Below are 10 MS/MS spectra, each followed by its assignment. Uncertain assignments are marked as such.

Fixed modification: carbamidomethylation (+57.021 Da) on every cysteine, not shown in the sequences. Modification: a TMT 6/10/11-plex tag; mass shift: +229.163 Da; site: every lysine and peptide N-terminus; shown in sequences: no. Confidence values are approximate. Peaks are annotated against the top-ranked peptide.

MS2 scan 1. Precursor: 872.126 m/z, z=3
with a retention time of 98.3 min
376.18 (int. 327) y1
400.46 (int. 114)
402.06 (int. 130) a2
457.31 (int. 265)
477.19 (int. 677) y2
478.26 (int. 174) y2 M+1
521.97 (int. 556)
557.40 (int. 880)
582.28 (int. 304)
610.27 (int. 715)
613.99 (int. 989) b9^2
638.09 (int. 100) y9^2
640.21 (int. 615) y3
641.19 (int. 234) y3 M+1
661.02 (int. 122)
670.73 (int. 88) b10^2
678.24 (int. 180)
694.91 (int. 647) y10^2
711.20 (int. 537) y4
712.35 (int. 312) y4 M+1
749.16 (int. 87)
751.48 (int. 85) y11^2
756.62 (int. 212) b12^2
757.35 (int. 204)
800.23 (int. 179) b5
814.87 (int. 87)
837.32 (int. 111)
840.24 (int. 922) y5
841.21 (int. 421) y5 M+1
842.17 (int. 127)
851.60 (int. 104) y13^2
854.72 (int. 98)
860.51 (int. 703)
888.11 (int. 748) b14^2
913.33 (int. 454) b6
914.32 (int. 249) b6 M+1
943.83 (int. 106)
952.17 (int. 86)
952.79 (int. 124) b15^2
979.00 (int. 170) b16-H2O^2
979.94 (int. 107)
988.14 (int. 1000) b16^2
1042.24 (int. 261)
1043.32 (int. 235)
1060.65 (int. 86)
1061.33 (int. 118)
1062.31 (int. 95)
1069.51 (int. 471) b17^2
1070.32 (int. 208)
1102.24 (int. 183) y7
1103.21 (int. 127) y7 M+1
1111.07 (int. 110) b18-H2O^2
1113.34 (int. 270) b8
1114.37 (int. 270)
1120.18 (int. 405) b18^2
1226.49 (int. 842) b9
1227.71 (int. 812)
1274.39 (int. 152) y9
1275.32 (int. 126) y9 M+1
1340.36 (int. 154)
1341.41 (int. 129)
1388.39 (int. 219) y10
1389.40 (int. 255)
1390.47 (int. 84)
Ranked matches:
1. VTEQLIEAINN[+0.9840]GDFEAYTK 0.85
2. VTEQLIEAIN[+0.9840]NGDFEAYTK 0.05
Too few site-determining ions to place the modification firmly.
Modifications: deamidation on N11; Elemental formula: C111[13C]8H186N24[15N]2O39; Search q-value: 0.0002; Residues the ladder does not order: V1-L5, E7-A8, N11-G12, D13-F14

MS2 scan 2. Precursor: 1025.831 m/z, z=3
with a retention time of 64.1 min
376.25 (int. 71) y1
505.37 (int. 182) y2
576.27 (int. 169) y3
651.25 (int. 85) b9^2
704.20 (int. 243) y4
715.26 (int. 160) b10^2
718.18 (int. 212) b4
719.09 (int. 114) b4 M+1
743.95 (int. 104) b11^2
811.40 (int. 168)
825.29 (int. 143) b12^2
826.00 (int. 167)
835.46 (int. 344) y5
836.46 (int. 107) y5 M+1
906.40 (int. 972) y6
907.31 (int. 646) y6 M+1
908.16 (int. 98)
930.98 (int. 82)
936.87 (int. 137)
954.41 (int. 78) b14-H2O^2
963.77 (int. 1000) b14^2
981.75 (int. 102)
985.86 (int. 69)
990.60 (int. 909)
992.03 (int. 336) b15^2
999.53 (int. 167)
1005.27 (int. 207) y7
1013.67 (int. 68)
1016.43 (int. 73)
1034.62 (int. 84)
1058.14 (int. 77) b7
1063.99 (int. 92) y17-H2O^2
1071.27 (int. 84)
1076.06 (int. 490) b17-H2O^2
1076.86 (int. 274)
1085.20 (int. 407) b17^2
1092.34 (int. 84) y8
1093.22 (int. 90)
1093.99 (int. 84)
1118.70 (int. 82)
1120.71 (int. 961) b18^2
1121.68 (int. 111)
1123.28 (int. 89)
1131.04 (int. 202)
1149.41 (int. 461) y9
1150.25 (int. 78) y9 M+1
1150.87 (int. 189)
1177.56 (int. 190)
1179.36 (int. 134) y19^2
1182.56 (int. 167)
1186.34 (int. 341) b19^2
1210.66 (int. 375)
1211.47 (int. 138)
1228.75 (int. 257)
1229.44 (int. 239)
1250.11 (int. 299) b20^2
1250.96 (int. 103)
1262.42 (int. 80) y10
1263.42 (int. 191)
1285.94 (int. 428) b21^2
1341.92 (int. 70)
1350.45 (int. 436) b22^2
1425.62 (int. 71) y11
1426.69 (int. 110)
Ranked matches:
1. YMGHPDQNEQGYYLGSVAMQAEK at M+1 0.99
Modifications: only the fixed ones; Elemental formula: C129[13C]8H206N32[15N]2O42S2; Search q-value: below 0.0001; Residues the ladder does not order: Y1-H4, P5-Q7, N8-E9

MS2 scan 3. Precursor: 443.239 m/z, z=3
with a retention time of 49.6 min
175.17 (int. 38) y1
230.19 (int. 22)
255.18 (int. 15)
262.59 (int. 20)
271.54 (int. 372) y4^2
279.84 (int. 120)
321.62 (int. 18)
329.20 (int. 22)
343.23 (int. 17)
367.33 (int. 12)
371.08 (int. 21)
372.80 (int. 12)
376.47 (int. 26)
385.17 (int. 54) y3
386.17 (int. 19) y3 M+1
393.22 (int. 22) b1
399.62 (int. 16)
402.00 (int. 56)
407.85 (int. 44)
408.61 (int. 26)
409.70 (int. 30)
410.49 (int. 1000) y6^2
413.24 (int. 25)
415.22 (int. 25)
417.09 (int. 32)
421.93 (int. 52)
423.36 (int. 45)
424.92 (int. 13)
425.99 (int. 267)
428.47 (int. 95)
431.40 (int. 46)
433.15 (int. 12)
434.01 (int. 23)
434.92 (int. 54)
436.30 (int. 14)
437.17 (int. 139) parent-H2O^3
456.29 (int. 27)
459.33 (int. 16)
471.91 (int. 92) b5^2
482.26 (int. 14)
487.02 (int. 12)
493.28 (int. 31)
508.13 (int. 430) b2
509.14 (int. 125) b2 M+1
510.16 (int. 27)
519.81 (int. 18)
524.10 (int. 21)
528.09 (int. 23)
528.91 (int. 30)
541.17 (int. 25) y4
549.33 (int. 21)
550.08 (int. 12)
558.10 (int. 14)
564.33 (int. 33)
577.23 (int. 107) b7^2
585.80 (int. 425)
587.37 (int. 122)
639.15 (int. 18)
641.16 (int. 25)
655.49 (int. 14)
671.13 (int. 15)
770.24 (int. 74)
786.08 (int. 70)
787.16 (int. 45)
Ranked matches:
1. YDYDRLPR at M+1 0.99
Modifications: only the fixed ones; Elemental formula: C57[13C]4H92N15[15N]O17; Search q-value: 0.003; Residues the ladder does not order: Y3-D4, L6-P7

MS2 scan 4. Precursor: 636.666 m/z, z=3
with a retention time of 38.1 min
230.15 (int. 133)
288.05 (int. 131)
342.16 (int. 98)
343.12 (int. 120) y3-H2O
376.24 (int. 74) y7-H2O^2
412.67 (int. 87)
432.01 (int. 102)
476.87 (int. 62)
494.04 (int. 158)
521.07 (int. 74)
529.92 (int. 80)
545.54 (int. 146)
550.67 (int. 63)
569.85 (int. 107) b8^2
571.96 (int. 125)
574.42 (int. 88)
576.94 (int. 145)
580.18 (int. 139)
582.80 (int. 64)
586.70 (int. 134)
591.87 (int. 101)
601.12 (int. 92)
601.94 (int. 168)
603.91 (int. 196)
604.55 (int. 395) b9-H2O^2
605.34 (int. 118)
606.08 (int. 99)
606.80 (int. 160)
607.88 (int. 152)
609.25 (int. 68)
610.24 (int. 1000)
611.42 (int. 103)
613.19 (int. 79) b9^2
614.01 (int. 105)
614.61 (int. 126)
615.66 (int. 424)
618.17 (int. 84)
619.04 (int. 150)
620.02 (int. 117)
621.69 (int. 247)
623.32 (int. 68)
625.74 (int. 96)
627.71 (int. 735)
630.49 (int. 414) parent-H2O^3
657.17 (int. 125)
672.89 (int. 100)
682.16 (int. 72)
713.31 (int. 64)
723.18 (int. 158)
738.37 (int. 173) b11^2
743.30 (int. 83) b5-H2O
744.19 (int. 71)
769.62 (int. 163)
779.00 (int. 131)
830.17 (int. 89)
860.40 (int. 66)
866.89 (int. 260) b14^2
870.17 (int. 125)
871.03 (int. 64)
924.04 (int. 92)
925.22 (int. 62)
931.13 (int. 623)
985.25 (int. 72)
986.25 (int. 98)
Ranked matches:
1. QTNTSYLTSHLAADR at M+1 0.99
Modifications: only the fixed ones; Elemental formula: C78[13C]4H132N23[15N]O28; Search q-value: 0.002; Residues the ladder does not order: Q1-T8, H10-L11, A12-D14

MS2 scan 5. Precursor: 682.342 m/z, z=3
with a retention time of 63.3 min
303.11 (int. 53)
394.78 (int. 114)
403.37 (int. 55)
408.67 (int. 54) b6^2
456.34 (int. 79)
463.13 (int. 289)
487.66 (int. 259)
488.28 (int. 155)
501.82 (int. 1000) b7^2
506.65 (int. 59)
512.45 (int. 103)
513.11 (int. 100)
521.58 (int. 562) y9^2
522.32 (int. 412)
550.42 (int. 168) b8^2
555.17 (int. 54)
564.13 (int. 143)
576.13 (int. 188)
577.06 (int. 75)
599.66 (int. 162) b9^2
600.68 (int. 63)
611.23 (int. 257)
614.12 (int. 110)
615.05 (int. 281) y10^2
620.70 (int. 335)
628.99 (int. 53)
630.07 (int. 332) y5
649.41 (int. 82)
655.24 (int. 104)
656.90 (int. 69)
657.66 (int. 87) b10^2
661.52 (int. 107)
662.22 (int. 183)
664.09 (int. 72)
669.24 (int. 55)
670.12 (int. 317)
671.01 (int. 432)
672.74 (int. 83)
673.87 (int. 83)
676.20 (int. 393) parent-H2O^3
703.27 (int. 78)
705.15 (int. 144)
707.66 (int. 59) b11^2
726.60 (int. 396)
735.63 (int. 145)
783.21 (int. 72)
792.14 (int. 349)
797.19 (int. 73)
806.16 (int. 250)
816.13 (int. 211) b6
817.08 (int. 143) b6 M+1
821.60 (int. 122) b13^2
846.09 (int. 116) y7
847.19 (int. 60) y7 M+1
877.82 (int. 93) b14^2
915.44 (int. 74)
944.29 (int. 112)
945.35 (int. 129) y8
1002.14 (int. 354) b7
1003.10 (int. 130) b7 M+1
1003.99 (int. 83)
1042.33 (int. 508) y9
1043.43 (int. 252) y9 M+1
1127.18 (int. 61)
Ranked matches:
1. HGDGGYWPVDTNLIDR at M+1 0.99
Modifications: only the fixed ones; Elemental formula: C88[13C]4H135N24[15N]O28; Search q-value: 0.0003; Residues the ladder does not order: H1-Y6, N12-L13, D15-R16

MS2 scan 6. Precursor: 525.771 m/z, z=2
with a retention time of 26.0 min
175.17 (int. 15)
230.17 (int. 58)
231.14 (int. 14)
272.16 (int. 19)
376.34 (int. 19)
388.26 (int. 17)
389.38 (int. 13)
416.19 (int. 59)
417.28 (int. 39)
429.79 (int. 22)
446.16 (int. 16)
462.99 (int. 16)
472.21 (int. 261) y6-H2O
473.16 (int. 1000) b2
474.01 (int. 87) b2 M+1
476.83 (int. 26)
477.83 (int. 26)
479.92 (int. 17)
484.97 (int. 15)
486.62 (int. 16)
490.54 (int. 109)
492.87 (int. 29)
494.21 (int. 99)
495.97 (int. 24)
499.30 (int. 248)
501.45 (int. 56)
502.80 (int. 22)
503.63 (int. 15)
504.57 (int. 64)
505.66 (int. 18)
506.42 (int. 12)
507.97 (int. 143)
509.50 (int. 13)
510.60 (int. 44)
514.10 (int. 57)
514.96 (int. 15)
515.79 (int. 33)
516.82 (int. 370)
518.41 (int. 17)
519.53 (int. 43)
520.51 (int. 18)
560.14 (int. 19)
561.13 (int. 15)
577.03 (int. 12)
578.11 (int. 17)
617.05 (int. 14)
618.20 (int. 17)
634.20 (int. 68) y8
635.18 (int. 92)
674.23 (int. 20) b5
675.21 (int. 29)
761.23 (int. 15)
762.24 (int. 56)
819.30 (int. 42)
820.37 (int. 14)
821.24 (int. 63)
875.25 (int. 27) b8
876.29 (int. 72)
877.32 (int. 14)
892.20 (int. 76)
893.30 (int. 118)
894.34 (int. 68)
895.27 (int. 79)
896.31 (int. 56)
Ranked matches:
1. WGSGGSGGR at M+1 0.99
Modifications: only the fixed ones; Elemental formula: C41[13C]4H69N14[15N]O14; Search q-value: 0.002; Residues the ladder does not order: S3-G5, S6-G8

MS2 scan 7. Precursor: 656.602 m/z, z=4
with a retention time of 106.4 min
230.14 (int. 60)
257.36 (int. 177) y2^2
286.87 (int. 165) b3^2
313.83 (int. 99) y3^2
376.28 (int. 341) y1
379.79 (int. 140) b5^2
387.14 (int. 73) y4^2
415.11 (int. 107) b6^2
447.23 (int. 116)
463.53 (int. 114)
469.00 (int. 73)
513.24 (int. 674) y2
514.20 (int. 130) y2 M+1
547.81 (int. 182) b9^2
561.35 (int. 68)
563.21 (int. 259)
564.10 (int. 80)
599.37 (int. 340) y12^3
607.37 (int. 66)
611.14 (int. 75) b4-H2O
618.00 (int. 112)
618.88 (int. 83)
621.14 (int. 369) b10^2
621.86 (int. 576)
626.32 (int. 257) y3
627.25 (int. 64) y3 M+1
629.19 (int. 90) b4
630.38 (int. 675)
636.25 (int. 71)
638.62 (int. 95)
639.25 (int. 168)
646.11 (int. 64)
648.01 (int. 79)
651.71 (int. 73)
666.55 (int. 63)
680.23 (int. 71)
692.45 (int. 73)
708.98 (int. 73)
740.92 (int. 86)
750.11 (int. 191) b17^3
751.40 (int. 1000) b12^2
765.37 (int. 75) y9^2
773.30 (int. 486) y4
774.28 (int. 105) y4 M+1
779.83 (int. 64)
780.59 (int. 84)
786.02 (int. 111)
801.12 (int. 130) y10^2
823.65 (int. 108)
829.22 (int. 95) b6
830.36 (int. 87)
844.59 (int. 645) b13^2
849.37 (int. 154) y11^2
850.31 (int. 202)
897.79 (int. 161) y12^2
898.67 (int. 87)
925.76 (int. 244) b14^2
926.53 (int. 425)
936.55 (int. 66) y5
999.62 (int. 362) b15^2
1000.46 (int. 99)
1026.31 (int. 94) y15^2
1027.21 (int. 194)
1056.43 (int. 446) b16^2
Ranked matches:
1. RAN[+0.9840]GEAPPAFPYWYFLHK 0.90
Modifications: deamidation on N3; Elemental formula: C122[13C]8H181N27[15N]2O29; Residues the ladder does not order: R1-N3, P11-Y12

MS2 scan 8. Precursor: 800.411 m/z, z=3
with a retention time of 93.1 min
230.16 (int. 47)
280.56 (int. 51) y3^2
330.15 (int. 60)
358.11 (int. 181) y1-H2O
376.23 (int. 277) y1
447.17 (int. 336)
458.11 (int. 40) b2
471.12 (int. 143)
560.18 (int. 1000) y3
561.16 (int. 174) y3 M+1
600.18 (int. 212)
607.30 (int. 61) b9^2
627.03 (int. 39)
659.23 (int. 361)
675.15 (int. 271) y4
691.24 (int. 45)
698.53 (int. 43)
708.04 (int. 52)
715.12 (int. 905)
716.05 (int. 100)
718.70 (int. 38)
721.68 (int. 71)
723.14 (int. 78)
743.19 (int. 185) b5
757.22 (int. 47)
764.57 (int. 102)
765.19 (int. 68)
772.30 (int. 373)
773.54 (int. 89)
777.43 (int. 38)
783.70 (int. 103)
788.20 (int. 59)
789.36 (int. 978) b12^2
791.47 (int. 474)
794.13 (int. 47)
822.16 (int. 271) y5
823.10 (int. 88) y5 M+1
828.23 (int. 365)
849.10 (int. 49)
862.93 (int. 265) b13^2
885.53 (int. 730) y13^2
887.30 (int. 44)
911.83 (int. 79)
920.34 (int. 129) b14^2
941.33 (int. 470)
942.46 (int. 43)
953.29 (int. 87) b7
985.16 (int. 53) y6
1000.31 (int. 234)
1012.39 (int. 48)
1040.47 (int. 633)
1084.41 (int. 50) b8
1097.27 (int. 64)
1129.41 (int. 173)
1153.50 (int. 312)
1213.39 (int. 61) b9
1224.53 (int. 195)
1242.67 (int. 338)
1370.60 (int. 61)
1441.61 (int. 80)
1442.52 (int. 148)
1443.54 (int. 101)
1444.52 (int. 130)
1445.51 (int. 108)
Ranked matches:
1. EVN[+0.9840]GLPIMESNYFDPSK 0.90
Modifications: deamidation on N3; Elemental formula: C102[13C]8H169N21[15N]2O34S; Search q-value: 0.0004; Residues the ladder does not order: E1-V2, N3-G4, P6-I7, S10-N11, P15-S16

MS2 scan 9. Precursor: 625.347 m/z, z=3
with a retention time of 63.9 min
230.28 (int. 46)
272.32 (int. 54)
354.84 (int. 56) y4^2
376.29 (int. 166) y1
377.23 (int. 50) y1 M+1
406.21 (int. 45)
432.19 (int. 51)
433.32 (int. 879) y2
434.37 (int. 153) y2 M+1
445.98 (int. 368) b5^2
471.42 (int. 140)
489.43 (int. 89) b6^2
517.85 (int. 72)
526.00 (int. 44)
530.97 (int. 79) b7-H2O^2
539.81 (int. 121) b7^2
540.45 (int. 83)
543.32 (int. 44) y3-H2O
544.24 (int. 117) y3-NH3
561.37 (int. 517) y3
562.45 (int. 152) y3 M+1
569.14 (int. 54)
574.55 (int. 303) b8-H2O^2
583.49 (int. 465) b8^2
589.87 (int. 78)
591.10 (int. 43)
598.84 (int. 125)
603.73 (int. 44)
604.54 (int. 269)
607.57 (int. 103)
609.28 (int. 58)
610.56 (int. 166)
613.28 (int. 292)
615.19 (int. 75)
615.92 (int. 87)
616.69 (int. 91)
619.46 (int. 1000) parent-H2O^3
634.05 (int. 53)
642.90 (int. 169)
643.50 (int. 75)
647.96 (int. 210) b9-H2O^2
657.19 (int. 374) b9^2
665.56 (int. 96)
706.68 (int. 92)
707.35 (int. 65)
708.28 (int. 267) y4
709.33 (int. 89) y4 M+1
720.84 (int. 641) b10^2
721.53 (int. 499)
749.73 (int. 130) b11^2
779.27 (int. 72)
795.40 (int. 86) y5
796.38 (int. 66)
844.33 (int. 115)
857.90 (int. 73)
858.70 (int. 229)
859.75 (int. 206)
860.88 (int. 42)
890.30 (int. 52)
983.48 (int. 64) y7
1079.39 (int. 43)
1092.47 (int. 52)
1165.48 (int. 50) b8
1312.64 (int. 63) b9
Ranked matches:
1. REVFESTSFQGK at M+1 0.99
Modifications: only the fixed ones; Elemental formula: C78[13C]8H135N19[15N]2O25; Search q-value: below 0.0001; Residues the ladder does not order: R1-E5

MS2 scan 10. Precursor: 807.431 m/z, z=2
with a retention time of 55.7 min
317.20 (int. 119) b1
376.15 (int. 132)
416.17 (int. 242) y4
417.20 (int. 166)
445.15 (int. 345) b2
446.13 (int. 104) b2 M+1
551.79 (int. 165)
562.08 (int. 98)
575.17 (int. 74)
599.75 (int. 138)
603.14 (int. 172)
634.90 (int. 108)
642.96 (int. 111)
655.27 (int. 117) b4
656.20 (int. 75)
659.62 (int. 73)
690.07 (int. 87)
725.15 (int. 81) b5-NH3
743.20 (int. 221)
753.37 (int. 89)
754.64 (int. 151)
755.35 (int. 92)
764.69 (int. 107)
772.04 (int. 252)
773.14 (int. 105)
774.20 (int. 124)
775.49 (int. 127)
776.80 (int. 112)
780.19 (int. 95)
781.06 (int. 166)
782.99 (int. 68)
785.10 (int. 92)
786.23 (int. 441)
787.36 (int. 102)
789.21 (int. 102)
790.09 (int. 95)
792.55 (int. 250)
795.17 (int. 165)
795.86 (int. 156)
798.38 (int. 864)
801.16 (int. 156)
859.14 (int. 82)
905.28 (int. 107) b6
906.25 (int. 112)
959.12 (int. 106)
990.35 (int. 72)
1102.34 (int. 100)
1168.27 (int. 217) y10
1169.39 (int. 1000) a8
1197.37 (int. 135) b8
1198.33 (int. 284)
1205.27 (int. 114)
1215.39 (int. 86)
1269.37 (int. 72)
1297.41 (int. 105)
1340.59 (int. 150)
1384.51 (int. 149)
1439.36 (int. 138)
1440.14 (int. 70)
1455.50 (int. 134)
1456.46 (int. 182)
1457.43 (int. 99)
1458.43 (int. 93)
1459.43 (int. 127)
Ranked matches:
1. SQPLSYYEAAVR at M+1 0.35
2. SQ[+0.9840]PLSYYEAAVR 0.05
Deamidation and a 13C precursor both add about 1 Da.

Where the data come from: Sample from Mus musculus. Digest: trypsin. Fragmentation used: CID. Fragment masses are of low resolution, good to about 0.5 m/z.